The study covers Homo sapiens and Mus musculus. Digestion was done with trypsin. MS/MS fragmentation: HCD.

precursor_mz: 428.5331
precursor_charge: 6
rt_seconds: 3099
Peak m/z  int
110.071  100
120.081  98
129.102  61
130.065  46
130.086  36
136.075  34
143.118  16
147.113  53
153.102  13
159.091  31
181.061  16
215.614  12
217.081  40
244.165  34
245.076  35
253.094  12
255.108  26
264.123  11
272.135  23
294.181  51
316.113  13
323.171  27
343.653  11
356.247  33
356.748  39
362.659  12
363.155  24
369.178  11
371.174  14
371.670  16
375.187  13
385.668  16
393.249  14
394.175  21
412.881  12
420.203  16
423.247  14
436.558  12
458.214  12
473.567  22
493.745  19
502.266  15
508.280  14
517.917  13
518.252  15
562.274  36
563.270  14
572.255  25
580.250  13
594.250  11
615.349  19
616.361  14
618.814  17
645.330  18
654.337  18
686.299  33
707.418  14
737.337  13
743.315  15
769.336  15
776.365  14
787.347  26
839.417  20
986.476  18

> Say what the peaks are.
147.113: y1 +K, 294.181: y2 +F, 393.249: y3 +V, 508.280: y4 +D, 645.330: y5 +H, 323.171: y5(2+), 839.417: y7 +GH, 986.476: y8 +F, 493.745: y8(2+), 562.274: y9(2+) +H, 375.187: y9(3+), 618.814: y10(2+) +L, 412.881: y10(3+), 654.337: y11(2+) +A, 436.558: y11(3+), 776.365: y13(2+) +DE, 517.917: y13(3+), 272.135: b2 +DR, 458.214: b3 +W, 572.255: b4 +N, 686.299: b5 +N, 343.653: b5(2+), 787.347: b6 +T, 394.175: b6(2+), 129.102: y1-H2O, 130.086: y1-NH3, 255.108: b2-NH3, 769.336: b6-H2O, 385.668: b6-NH3(2+), 217.081: internal DE-CO, 245.076: internal DE, 253.094: internal HD, 316.113: internal DEA, 110.071: imm. H, 120.081: imm. F, 159.091: imm. W, 518.252: y13(3+) iso1

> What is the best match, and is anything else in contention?
DRWNNTPMDEALHFGHHDVFK
Confidence: 99%
Also possible: none

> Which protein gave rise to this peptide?
Glutaminase kidney isoform, mitochondrial (GLS, O94925, Homo sapiens), residues 617 to 637 (shared; other genes: 1).